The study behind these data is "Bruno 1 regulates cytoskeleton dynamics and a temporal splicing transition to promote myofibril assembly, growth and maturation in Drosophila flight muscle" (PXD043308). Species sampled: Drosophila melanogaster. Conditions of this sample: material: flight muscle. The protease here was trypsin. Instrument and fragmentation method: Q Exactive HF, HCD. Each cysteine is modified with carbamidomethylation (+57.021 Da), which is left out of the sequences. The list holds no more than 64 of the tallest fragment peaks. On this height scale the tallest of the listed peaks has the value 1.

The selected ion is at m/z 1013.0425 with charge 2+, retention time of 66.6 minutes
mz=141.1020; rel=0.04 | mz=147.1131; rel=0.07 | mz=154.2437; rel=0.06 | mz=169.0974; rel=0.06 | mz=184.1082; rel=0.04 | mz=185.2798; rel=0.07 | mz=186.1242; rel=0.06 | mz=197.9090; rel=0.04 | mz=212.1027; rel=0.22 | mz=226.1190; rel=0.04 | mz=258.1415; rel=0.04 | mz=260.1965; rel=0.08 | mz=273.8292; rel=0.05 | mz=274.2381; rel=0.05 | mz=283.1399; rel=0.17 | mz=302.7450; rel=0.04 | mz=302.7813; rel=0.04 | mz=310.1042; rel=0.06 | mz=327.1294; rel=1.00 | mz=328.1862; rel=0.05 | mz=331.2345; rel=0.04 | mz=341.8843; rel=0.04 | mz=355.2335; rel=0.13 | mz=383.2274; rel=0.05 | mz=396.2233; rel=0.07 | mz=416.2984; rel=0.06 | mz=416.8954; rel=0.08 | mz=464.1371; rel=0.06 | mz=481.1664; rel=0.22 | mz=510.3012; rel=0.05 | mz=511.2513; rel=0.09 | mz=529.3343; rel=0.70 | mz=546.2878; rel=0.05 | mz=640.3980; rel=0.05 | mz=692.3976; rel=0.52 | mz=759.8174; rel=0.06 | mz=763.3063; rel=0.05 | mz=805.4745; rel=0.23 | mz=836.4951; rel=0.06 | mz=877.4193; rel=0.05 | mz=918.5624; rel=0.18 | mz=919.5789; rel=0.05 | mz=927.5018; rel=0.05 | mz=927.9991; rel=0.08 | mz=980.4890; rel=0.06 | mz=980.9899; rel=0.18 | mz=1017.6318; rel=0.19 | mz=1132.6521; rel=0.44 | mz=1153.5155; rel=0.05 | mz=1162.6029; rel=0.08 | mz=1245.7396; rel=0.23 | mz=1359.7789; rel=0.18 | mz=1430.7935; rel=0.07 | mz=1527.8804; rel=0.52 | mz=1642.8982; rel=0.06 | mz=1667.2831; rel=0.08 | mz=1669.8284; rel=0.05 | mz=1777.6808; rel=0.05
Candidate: GNPNDPANLDVIIYPTAIK
Estimated confidence: 90%
Mods: none
Molecular formula: C91H145N23O29
Mass error: +6.2 ppm
Explained intensity: 75%
Bond coverage: 14 of 18
Neutral mass: 2024.070 Da
Matched peaks: [(327.1294, "int. PND"), (529.3343, "y5"), (692.3976, "y6"), (1527.8804, "y14"), (1132.6521, "y10"), (805.4745, "y7"), (1245.7396, "y11"), (212.1027, "int. NP"), (481.1664, "b5-NH3"), (1017.6318, "y9"), (918.5624, "y8"), (1359.7789, "y12"), (283.1399, "int. PAN"), (511.2513, "int. PANLD"), (927.9991, "y17 2+ M+1"), (260.1965, "y2"), (147.1131, "y1"), (396.2233, "int. PANL"), (1642.8982, "y15"), (169.0974, "int. PA"), (328.1862, "int. LDV"), (763.3063, "b8-NH3"), (383.2274, "int. PTAI"), (927.5018, "y17 2+"), (141.1020, "int. PA-CO"), (331.2345, "y3"), (184.1082, "int. NP-CO")]